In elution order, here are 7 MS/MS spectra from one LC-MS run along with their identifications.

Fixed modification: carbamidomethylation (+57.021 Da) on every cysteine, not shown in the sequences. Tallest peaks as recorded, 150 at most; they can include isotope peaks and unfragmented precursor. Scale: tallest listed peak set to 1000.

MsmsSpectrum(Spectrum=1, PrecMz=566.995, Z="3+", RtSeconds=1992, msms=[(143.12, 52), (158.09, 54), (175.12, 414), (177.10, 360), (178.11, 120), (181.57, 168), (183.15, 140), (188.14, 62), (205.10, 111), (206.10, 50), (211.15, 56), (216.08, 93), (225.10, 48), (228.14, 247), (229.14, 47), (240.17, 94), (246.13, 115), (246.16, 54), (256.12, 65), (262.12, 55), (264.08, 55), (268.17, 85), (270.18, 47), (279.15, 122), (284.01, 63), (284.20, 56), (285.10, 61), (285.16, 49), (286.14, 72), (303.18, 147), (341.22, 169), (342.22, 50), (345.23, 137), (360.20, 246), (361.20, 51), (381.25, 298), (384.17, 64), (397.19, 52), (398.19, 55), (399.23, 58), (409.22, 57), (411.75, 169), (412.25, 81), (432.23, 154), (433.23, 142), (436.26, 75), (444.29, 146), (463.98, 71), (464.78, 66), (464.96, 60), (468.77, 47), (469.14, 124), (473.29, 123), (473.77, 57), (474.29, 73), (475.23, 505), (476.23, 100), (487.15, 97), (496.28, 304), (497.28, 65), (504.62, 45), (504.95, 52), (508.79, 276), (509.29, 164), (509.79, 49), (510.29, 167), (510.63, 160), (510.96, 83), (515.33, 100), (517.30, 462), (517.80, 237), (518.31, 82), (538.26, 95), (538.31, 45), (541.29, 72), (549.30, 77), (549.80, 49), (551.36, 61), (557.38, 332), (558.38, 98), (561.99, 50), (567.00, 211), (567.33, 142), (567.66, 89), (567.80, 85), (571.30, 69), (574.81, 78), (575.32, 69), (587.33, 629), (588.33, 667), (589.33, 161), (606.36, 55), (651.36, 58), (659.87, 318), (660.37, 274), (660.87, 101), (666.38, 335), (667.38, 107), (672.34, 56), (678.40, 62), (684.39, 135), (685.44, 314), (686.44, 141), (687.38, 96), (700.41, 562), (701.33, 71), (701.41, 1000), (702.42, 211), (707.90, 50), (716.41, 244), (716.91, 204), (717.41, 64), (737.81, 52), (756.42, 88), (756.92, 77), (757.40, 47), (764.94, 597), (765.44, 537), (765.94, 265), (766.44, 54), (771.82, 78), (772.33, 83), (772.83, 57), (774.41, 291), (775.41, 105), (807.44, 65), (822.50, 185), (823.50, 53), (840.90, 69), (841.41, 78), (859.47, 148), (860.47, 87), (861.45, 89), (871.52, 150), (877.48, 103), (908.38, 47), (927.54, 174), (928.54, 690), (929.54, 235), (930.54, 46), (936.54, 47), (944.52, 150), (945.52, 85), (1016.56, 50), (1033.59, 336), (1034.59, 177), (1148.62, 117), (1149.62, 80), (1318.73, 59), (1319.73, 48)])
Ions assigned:
| m/z | ion |
|---|---|
| 175.12 | y1 +R |
| 345.23 | y2 +K[Acetyl] |
| 444.29 | y3 +V |
| 557.38 | y4 +L |
| 685.44 | y5 +Q |
| 822.50 | y6 +H |
| 411.75 | y6^2 |
| 936.54 | y7 +N |
| 468.77 | y7^2 |
| 1033.59 | y8 +P |
| 517.30 | y8^2 |
| 1148.62 | y9 +D |
| 574.81 | y9^2 |
| 1318.73 | y10 +K[Acetyl] |
| 659.87 | y10^2 |
| 716.41 | y11^2 +I |
| 764.94 | y12^2 +P |
| 510.29 | y12^3 |
| 268.17 | b2 +K[Acetyl]P |
| 381.25 | b3 +I |
| 551.36 | b4 +K[Acetyl] |
| 666.38 | b5 +D |
| 877.48 | b7 +PN |
| 158.09 | y1-NH3 |
| 1016.56 | y8-NH3 |
| 508.79 | y8-NH3^2 |
| 651.36 | y10-NH3^2 |
| 707.90 | y11-NH3^2 |
| 756.42 | y12-NH3^2 |
| 859.47 | b7-H2O |
| 143.12 | a1 |
| 240.17 | a2 |
| 567.00 | p^3 |
| 341.22 | int(QLV) |
| 399.23 | int(IK[Acetyl]D) |
| 496.28 | int(PIK[Acetyl]D) |
| 342.22 | int(QLV) isotope |
| 412.25 | y6^2 isotope |
| 497.28 | int(PIK[Acetyl]D) isotope |
| 509.29 | y8-NH3^2 isotope |
| 509.79 | y8-NH3^2 2nd isotope |
| 510.63 | y12^3 isotope |
| 510.96 | y12^3 2nd isotope |
| 517.80 | y8^2 isotope |
| 518.31 | y8^2 2nd isotope |
| 558.38 | y4 isotope |
| 567.33 | p^3 isotope |
| 567.66 | p^3 2nd isotope |
| 575.32 | y9^2 isotope |
| 660.37 | y10^2 isotope |
| 660.87 | y10^2 2nd isotope |
| 667.38 | b5 isotope |
| 686.44 | y5 isotope |
| 716.91 | y11^2 isotope |
| 717.41 | y11^2 2nd isotope |
| 756.92 | y12-NH3^2 isotope |
| 765.44 | y12^2 isotope |
| 765.94 | y12^2 2nd isotope |
| 766.44 | y12^2 3rd isotope |
| 823.50 | y6 isotope |
| 860.47 | b7-H2O isotope |
| 1034.59 | y8 isotope |
| 1149.62 | y9 isotope |
| 1319.73 | y10 isotope |
Assignment: K[Acetyl]PIK[Acetyl]DPNHQLVK[Acetyl]R
ID confidence: 0.85

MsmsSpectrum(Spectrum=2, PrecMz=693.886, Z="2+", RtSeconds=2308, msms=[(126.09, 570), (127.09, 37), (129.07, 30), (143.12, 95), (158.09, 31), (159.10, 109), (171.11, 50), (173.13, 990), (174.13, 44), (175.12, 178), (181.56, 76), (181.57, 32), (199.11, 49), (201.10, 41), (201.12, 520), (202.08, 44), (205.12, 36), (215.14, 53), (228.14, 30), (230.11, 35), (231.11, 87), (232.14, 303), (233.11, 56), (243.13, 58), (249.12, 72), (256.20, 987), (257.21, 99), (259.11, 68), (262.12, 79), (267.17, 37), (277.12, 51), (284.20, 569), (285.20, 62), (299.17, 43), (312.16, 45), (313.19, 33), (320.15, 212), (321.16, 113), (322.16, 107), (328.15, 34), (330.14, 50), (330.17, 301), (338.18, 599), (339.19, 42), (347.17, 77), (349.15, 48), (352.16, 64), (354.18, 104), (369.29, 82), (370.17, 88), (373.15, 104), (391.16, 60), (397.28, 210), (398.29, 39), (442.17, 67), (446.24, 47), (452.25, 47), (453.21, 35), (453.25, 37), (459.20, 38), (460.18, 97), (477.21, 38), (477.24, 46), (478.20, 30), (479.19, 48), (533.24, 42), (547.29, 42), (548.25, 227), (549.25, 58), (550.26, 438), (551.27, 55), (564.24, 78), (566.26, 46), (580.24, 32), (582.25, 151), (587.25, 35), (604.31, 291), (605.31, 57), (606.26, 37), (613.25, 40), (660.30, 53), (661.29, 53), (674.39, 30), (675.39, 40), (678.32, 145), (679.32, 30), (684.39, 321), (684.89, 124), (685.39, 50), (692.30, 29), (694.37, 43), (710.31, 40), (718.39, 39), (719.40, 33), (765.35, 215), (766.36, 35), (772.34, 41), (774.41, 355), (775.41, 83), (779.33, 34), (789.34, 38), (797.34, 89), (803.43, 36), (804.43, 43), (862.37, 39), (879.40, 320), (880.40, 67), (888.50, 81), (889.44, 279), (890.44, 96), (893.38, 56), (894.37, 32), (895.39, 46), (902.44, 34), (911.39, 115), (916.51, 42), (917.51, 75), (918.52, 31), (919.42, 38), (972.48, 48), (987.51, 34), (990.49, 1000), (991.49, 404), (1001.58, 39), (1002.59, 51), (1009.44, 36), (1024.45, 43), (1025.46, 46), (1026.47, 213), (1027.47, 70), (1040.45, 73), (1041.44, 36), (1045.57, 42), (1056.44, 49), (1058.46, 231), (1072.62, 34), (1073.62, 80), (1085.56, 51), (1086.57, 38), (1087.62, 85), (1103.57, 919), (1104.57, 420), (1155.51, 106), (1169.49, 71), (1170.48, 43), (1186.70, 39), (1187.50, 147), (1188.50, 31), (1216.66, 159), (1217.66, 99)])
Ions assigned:
| m/z | ion |
|---|---|
| 175.12 | y1 +R |
| 232.14 | y2 +G |
| 347.17 | y3 +D |
| 446.24 | y4 +V |
| 547.29 | y5 +T |
| 604.31 | y6 +G |
| 774.41 | y7 +K[Acetyl] |
| 889.44 | y8 +D |
| 990.49 | y9 +T |
| 1103.57 | y10 +I |
| 1216.66 | y11 +L |
| 284.20 | b2 +K[Acetyl]L |
| 397.28 | b3 +I |
| 158.09 | y1-NH3 |
| 330.14 | y3-NH3 |
| 972.48 | y9-H2O |
| 1085.56 | y10-H2O |
| 267.17 | b2-NH3 |
| 143.12 | a1 |
| 256.20 | a2 |
| 369.29 | a3 |
| 312.16 | int(ITD-H2O) |
| 330.17 | int(ITD) |
| 126.09 | immonium K(ac)-NH3 |
| 127.09 | immonium K(ac)-NH3 isotope |
| 257.21 | a2 isotope |
| 285.20 | b2 isotope |
| 398.29 | b3 isotope |
| 605.31 | y6 isotope |
| 775.41 | y7 isotope |
| 890.44 | y8 isotope |
| 991.49 | y9 isotope |
| 1086.57 | y10-H2O isotope |
| 1104.57 | y10 isotope |
| 1217.66 | y11 isotope |
Assignment: K[Acetyl]LITDK[Acetyl]GTVDGR
ID confidence: 0.90

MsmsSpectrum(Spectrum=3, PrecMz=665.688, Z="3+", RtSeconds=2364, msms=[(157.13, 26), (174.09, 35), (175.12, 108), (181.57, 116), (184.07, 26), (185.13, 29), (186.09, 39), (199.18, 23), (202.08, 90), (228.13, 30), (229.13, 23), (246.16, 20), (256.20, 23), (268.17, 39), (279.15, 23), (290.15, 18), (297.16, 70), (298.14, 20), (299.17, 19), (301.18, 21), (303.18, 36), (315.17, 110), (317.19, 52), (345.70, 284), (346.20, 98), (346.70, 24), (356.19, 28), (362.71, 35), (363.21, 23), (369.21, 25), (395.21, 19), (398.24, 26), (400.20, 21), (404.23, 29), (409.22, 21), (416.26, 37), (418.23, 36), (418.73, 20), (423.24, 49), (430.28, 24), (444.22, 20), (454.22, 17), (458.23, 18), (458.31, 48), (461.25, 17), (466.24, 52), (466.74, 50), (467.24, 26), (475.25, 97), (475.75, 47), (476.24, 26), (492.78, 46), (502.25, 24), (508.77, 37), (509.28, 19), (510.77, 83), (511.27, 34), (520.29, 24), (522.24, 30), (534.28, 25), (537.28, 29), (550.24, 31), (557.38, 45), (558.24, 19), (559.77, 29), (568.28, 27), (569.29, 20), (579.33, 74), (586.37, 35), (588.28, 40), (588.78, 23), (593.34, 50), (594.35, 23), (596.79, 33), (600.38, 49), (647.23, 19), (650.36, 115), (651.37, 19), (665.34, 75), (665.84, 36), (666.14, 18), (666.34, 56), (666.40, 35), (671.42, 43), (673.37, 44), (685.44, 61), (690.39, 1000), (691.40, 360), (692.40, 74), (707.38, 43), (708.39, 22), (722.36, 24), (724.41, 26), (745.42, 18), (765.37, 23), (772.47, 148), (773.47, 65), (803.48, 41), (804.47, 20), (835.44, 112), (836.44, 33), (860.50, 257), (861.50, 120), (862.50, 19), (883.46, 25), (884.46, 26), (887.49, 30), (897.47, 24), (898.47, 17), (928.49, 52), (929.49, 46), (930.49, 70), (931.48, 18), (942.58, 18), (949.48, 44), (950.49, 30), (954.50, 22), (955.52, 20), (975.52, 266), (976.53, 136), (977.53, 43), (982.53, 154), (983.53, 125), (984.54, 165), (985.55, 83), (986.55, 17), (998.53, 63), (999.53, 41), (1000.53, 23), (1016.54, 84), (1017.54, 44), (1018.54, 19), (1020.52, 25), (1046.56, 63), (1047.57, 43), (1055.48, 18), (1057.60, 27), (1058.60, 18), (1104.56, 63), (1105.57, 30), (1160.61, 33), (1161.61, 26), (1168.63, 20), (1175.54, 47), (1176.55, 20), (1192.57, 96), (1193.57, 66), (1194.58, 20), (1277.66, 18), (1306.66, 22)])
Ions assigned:
| m/z | ion |
|---|---|
| 175.12 | y1 +R |
| 423.24 | y3 +TF |
| 593.34 | y4 +K[Acetyl] |
| 690.39 | y5 +P |
| 345.70 | y5^2 |
| 803.48 | y6 +L |
| 860.50 | y7 +G |
| 975.52 | y8 +D |
| 1046.56 | y9 +A |
| 1160.61 | y10 +N |
| 185.13 | b2 +IA |
| 409.22 | b4 +SH |
| 579.33 | b5 +K[Acetyl] |
| 650.36 | b6 +A |
| 707.38 | b7 +G |
| 835.44 | b8 +Q |
| 418.23 | b8^2 |
| 949.48 | b9 +N |
| 475.25 | b9^2 |
| 1020.52 | b10 +A |
| 510.77 | b10^2 |
| 568.28 | b11^2 +D |
| 1192.57 | b12 +G |
| 596.79 | b12^2 |
| 673.37 | y5-NH3 |
| 466.24 | b9-H2O^2 |
| 466.74 | b9-NH3^2 |
| 502.25 | b10-NH3^2 |
| 559.77 | b11-NH3^2 |
| 1175.54 | b12-NH3 |
| 588.28 | b12-NH3^2 |
| 157.13 | a2 |
| 186.09 | int(GQ) |
| 268.17 | int(PK[Acetyl]) |
| 299.17 | int(K[Acetyl]AG) |
| 369.21 | int(PK[Acetyl]T) |
| 395.21 | int(SHK[Acetyl]) |
| 346.20 | y5^2 isotope |
| 346.70 | y5^2 2nd isotope |
| 418.73 | b8^2 isotope |
| 467.24 | b9-NH3^2 isotope |
| 475.75 | b9^2 isotope |
| 511.27 | b10^2 isotope |
| 588.78 | b12-NH3^2 isotope |
| 594.35 | y4 isotope |
| 651.37 | b6 isotope |
| 691.40 | y5 isotope |
| 692.40 | y5 2nd isotope |
| 708.39 | b7 isotope |
| 836.44 | b8 isotope |
| 861.50 | y7 isotope |
| 862.50 | y7 2nd isotope |
| 950.49 | b9 isotope |
| 976.53 | y8 isotope |
| 977.53 | y8 2nd isotope |
| 1047.57 | y9 isotope |
| 1161.61 | y10 isotope |
| 1176.55 | b12-NH3 isotope |
| 1193.57 | b12 isotope |
| 1194.58 | b12 2nd isotope |
Assignment: IASHK[Acetyl]AGQNADGLPK[Acetyl]TFR
ID confidence: 0.90

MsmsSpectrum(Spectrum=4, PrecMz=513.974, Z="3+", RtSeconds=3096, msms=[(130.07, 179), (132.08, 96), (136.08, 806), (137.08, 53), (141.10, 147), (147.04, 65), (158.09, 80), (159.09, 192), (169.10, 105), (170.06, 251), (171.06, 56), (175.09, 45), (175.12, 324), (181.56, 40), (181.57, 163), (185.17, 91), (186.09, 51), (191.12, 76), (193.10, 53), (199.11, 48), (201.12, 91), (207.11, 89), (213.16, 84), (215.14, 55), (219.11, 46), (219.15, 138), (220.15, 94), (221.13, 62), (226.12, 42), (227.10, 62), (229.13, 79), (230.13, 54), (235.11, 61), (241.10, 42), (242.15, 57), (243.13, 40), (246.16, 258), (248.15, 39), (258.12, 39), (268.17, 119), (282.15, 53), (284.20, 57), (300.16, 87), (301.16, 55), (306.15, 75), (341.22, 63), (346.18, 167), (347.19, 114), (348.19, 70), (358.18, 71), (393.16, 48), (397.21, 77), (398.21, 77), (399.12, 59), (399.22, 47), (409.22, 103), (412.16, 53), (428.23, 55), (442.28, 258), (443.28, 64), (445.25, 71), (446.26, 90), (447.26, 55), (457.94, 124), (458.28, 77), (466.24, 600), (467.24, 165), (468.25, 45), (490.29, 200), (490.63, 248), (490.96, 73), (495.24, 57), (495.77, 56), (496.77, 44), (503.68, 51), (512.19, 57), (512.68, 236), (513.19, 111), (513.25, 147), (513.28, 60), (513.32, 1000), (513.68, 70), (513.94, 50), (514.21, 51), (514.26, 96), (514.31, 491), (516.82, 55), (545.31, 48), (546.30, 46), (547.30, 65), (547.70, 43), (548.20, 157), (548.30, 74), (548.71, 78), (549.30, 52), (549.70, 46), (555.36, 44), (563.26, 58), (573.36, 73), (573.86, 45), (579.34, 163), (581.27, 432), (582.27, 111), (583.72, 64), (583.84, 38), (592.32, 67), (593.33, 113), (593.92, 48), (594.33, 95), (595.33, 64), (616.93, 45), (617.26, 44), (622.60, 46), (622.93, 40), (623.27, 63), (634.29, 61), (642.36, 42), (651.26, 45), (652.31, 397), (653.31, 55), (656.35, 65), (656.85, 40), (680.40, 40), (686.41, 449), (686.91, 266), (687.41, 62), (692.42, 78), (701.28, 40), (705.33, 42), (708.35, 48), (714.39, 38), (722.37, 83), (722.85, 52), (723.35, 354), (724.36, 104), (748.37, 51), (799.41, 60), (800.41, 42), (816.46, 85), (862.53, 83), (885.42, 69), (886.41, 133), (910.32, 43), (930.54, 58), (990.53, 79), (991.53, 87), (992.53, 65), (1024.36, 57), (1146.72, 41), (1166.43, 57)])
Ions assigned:
| m/z | ion |
|---|---|
| 175.12 | y1 +R |
| 442.28 | y4 +PLG |
| 579.34 | y5 +H |
| 692.42 | y6 +I |
| 862.53 | y7 +K[Acetyl] |
| 516.82 | y8^2 +K[Acetyl] |
| 573.36 | y9^2 +L |
| 686.41 | y11^2 +PE |
| 457.94 | y11^3 |
| 490.29 | y12^3 +P |
| 169.10 | b2 +AP |
| 158.09 | y1-NH3 |
| 141.10 | a2 |
| 443.28 | y4 isotope |
| 458.28 | y11^3 isotope |
| 490.63 | y12^3 isotope |
| 490.96 | y12^3 2nd isotope |
| 573.86 | y9^2 isotope |
| 686.91 | y11^2 isotope |
| 687.41 | y11^2 2nd isotope |
Assignment: APPELK[Acetyl]K[Acetyl]IHPLGR
ID confidence: 0.90

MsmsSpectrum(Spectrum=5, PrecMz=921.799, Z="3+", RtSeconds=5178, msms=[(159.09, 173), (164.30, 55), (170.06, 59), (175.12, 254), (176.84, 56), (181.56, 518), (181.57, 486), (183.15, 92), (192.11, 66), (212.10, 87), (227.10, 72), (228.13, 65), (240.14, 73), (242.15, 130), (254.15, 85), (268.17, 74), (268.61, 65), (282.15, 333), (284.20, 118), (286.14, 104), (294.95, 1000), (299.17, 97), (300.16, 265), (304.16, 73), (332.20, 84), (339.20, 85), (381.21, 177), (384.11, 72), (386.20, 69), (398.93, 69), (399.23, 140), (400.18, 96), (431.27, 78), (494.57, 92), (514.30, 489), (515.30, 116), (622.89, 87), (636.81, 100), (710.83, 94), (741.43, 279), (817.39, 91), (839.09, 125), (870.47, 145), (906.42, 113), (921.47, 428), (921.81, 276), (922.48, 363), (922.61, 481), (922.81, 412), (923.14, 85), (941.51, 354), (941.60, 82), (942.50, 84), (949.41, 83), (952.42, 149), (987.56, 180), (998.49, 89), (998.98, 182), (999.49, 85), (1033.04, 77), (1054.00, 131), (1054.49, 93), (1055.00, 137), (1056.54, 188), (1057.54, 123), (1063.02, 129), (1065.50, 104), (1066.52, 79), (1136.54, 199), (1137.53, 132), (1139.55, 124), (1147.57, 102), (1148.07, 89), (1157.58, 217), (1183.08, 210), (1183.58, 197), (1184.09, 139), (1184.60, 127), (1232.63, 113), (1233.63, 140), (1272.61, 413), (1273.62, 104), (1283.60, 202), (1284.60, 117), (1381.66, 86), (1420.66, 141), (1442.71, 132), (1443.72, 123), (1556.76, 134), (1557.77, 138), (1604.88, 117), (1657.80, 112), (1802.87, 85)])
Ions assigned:
| m/z | ion |
|---|---|
| 175.12 | y1 +R |
| 952.42 | y8 |
| 1065.50 | y9 +L |
| 1136.54 | y10 +A |
| 1283.60 | y11 +F |
| 1420.66 | y12 +H |
| 710.83 | y12^2 |
| 906.42 | y15^2 +DLY |
| 998.49 | y17^2 +AL |
| 1147.57 | y19^2 +K[Acetyl]Q |
| 1183.08 | y20^2 +A |
| 1232.63 | y21^2 +V |
| 300.16 | b2 +EK[Acetyl] |
| 399.23 | b3 +V |
| 1054.00 | y18-NH3^2 |
| 282.15 | b2-H2O |
| 381.21 | b3-H2O |
| 1157.58 | b19-H2O^2 |
| 299.17 | int(ALN) |
| 332.20 | int(FAL) |
| 1137.53 | y10 isotope |
| 1148.07 | y19^2 isotope |
| 1183.58 | y20^2 isotope |
| 1184.09 | y20^2 2nd isotope |
| 1284.60 | y11 isotope |
Assignment: EK[Acetyl]VAK[Acetyl]QALDLYHFALNYENEAGR
ID confidence: 0.90

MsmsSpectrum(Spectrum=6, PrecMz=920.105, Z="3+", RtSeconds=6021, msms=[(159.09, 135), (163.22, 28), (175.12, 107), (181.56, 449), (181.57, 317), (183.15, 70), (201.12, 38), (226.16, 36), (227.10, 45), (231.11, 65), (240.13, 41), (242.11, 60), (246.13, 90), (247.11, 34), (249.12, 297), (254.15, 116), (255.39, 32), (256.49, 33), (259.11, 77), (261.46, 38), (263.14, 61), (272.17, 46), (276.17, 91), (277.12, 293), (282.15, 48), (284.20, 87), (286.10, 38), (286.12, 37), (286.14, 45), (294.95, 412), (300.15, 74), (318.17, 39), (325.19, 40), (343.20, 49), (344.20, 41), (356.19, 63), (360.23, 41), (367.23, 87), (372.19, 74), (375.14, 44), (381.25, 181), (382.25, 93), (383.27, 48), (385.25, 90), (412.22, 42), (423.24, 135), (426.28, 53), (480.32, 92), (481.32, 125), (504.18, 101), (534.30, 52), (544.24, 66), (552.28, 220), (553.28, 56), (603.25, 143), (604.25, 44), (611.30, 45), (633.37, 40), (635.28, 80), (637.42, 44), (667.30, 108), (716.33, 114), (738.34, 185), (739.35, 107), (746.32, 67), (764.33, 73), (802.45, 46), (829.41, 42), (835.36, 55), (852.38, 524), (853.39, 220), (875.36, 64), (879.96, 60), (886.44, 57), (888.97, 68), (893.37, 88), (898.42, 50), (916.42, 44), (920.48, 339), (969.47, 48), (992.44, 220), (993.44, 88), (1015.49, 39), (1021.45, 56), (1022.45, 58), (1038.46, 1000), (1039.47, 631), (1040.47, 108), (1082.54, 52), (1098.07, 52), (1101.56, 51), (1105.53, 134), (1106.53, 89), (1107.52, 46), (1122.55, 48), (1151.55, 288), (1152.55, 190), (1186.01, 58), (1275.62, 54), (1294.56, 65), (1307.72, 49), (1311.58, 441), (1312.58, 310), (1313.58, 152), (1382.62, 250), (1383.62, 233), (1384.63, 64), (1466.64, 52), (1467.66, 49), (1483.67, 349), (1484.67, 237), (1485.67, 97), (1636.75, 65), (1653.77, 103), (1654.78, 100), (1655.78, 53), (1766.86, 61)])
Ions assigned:
| m/z | ion |
|---|---|
| 175.12 | y1 +R |
| 276.17 | y2 +T |
| 423.24 | y3 +F |
| 552.28 | y4 +E |
| 667.30 | y5 +D |
| 738.34 | y6 +A |
| 852.38 | y7 +N |
| 1038.46 | y8 +W |
| 1151.55 | y9 +I |
| 1311.58 | y10 +C |
| 1382.62 | y11 +A |
| 1483.67 | y12 +T |
| 1653.77 | y13 +K[Acetyl] |
| 1766.86 | y14 +I |
| 277.12 | b2 +EF |
| 764.33 | b7 |
| 893.37 | b8 +E |
| 992.44 | b9 +V |
| 1105.53 | b10 +I |
| 1275.62 | b11 +K[Acetyl] |
| 835.36 | y7-NH3 |
| 1021.45 | y8-NH3 |
| 1294.56 | y10-NH3 |
| 1466.64 | y12-NH3 |
| 1636.75 | y13-NH3 |
| 259.11 | b2-H2O |
| 372.19 | b3-H2O |
| 544.24 | b5-H2O |
| 746.32 | b7-H2O |
| 875.36 | b8-H2O |
| 249.12 | a2 |
| 282.15 | int(AEV-H2O) |
| 284.20 | int(IK[Acetyl]) |
| 286.14 | int(IN[Deamidated]G) |
| 300.15 | int(AEV) |
| 325.19 | int(K[Acetyl]TA-H2O) |
| 343.20 | int(K[Acetyl]TA) |
| 367.23 | int(IK[Acetyl]T-H2O) |
| 375.14 | int(N[Deamidated]GMA) |
| 385.25 | int(IK[Acetyl]T) |
| 159.09 | immonium W |
| 553.28 | y4 isotope |
| 739.35 | y6 isotope |
| 853.39 | y7 isotope |
| 993.44 | b9 isotope |
| 1022.45 | y8-NH3 isotope |
| 1039.47 | y8 isotope |
| 1040.47 | y8 2nd isotope |
| 1106.53 | b10 isotope |
| 1152.55 | y9 isotope |
| 1312.58 | y10 isotope |
| 1313.58 | y10 2nd isotope |
| 1383.62 | y11 isotope |
| 1384.63 | y11 2nd isotope |
| 1484.67 | y12 isotope |
| 1485.67 | y12 2nd isotope |
| 1654.78 | y13 isotope |
| 1655.78 | y13 2nd isotope |
Assignment: EFIN[Deamidated]GMAEVIK[Acetyl]TACIWNADEFTR
ID confidence: 0.90

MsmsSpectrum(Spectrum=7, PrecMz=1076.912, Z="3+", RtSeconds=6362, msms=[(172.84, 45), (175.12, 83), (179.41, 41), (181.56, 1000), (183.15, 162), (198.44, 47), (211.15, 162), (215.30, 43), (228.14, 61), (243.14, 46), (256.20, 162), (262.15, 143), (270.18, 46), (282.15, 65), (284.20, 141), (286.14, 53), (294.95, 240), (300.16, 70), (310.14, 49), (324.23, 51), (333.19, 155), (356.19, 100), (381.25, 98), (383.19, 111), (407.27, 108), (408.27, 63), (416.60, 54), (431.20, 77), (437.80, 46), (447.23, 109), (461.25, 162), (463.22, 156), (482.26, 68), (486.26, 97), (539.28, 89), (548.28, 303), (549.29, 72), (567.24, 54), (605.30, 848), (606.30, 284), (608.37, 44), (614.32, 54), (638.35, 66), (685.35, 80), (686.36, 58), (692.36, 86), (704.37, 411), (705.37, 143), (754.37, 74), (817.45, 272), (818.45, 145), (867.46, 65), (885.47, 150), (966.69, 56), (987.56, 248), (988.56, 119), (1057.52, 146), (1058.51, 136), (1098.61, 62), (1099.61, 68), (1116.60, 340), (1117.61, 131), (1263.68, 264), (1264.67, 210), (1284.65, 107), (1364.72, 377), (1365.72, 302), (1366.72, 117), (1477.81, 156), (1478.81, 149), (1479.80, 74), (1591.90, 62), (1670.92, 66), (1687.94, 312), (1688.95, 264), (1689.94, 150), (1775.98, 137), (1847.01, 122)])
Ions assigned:
| m/z | ion |
|---|---|
| 175.12 | y1 +R |
| 262.15 | y2 +S |
| 333.19 | y3 +A |
| 461.25 | y5 +GA |
| 548.28 | y6 +S |
| 605.30 | y7 +G |
| 704.37 | y8 +V |
| 817.45 | y9 +L |
| 987.56 | y10 +K[Acetyl] |
| 1116.60 | y11 +E |
| 1263.68 | y12 +F |
| 1364.72 | y13 +T |
| 1477.81 | y14 +L |
| 1687.94 | y16 +PL |
| 284.20 | b2 +K[Acetyl]L |
| 486.26 | b4 +SD |
| 614.32 | b5 +Q |
| 685.35 | b6 +A |
| 885.47 | b8 +SL |
| 1057.52 | b10 +GD |
| 1284.65 | b12 +LN |
| 692.36 | b13^2 +V |
| 1670.92 | y16-NH3 |
| 754.37 | b7-H2O |
| 867.46 | b8-H2O |
| 1847.01 | b18-H2O |
| 256.20 | a2 |
| 183.15 | int(PL-CO) |
| 211.15 | int(PL) |
| 228.14 | int(LN) |
| 270.18 | int(LVG) |
| 282.15 | int(EK[Acetyl]-H2O) |
| 286.14 | int(LGD) |
| 300.16 | int(EK[Acetyl]) |
| 324.23 | int(PLL) |
| 447.23 | int(FEK[Acetyl]) |
| 549.29 | y6 isotope |
| 606.30 | y7 isotope |
| 686.36 | b6 isotope |
| 705.37 | y8 isotope |
| 818.45 | y9 isotope |
| 988.56 | y10 isotope |
| 1117.61 | y11 isotope |
| 1264.67 | y12 isotope |
| 1365.72 | y13 isotope |
| 1366.72 | y13 2nd isotope |
| 1478.81 | y14 isotope |
| 1479.80 | y14 2nd isotope |
| 1688.95 | y16 isotope |
| 1689.94 | y16 2nd isotope |
Assignment: K[Acetyl]LSDQASLGDLNVASPLLTFEK[Acetyl]LVGSGAASR
ID confidence: 0.90

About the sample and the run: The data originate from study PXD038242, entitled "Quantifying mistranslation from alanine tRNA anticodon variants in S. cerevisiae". The sample was taken from Saccharomyces cerevisiae. The sample: material: cells; medium: medium lacking leucine and uracil. Digestion enzyme: trypsin. The peptide ions were fragmented by HCD; the mass spectrometer was Orbitrap Eclipse.